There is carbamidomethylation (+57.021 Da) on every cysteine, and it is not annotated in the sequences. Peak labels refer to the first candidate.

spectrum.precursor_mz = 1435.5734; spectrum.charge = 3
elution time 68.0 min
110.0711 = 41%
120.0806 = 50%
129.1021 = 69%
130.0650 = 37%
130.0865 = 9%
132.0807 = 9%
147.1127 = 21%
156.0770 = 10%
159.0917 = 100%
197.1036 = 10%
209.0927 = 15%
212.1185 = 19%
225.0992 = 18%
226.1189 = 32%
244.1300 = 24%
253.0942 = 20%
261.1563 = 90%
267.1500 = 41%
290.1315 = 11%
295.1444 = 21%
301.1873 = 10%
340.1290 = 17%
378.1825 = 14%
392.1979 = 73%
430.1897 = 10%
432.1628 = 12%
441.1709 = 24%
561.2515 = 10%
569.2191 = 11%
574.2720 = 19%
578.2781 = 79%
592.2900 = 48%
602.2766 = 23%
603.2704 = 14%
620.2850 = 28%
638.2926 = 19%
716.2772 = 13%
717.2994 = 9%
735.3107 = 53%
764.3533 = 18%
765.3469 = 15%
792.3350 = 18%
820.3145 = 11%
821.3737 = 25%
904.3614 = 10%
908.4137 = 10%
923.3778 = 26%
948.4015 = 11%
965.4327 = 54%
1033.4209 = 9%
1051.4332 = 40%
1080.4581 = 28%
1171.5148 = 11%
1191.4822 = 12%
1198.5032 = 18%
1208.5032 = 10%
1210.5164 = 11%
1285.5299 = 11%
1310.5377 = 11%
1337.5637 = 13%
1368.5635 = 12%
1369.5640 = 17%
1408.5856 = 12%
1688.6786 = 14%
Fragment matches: H immonium at 110.07 | F immonium at 120.08 | y1-H2O at 129.10 | y1-NH3 at 130.09 | y1 at 147.11 | W immonium at 159.09 | int(SH-CO) at 197.10 | int(SH) at 225.10 | y2-NH3 at 244.13 | int(HN(+0.98)) at 253.09 | y2 at 261.16 | a2 at 267.15 | b2 at 295.14 | int(SHN(+0.98)) at 340.13 | b3-H2O at 378.18 | y3 at 392.20 | int(GWW) at 430.19 | int(TSHN(+0.98)) at 441.17 | y4-NH3 at 561.25 | y4 at 578.28 | a5 at 592.29 | b5-H2O at 602.28 | b5 at 620.29 | b6-H2O at 717.30 | b6 at 735.31 | y5 at 764.35 | b7 at 792.34 | y6 at 821.37 | y7 at 908.41 | b8 at 923.38 | y8-NH3 at 948.40 | y8 at 965.43 | b9-H2O at 1033.42 | b9 at 1051.43 | y9 at 1080.46 | y10-NH3 at 1191.48 | b10 at 1198.50 | b11 at 1285.53 | y11 at 1337.56 | b12-H2O at 1368.56 | b12-NH3 at 1369.56 | y12 at 1408.59
Interpretation: FFTSHN(+0.98)GMQFSTWDNDNDKYEGNCAEQDGSGWWMNK
Conf.: 99%
Modifications: deamidation on N6 | Chemical formula: C186H250N50O64S3 | Calculated monoisotopic mass: 4303.7007 Da | Share of listed intensity explained: 79% | Cleavages seen: 19 of 35 | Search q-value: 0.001 | Precursor neutral mass: 4303.698 Da | Order not shown by the fragments: T3-H5, T12-C24, E26-Q27

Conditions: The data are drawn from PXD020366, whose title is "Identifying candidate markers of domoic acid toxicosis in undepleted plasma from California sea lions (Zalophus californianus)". This sample is of Zalophus californianus origin. Digestion was done with trypsin. Data acquired on Orbitrap Fusion Lumos.